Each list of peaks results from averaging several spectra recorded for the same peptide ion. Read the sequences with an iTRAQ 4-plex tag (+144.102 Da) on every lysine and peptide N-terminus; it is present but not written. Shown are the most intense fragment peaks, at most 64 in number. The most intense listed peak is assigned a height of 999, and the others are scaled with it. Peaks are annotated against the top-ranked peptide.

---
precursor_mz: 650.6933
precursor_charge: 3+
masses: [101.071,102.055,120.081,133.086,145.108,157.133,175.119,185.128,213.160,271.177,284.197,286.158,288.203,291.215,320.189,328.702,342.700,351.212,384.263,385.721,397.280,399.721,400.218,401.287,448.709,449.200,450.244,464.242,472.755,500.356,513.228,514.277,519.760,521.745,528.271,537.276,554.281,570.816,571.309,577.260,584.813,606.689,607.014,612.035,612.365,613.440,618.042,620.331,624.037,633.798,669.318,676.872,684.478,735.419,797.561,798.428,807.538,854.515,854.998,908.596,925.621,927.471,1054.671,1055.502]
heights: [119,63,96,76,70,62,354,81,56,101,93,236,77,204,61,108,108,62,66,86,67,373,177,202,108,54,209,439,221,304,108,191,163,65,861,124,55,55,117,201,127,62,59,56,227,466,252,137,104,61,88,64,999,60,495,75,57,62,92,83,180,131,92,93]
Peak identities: {"imm(Q)": 101.071, "imm(E)": 102.055, "whole tag": 145.108, "internal IA-CO": 157.133, "y1": 175.119, "internal IA": 185.128, "internal LV": 213.160, "y2-NH3": 271.177, "internal ALV": 284.197, "b5-H3PO4 2+": 286.158, "y2": 288.203, "b6-H3PO4 2+": 342.700, "y3-NH3": 384.263, "internal IALV": 397.280, "b7-H3PO4 2+": 399.721, "b7-H3PO4 2+ isotope": 400.218, "y3": 401.287, "b7 2+": 448.709, "b8-H3PO4 2+": 464.242, "y4": 500.356, "b8 2+": 513.228, "b9-H3PO4 2+": 528.271, "b5-H3PO4": 571.309, "b9 2+": 577.260, "b10-H3PO4 2+": 584.813, "y5": 613.440, "b11-H3PO4 2+": 620.331, "b10 2+": 633.798, "b11 2+": 669.318, "b12-H3PO4 2+": 676.872, "y6": 684.478, "y7": 797.561, "b7-H3PO4": 798.428, "y8-NH3": 908.596, "y8": 925.621, "b8-H3PO4": 927.471, "y9": 1054.671}
Peptide call: GSRGS[Phospho]LNEQIALVLIR
Conf.: medium
Runners-up: GS[Phospho]RGSLNEQIALVLIR (very low)
Source protein: Acyl-CoA-binding domain-containing protein 5 (Acbd5, Q5XG73); Protein positions: 417-432; Taxon: Mus musculus

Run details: The sample comes from Mus musculus. Fragmentation type: HCD.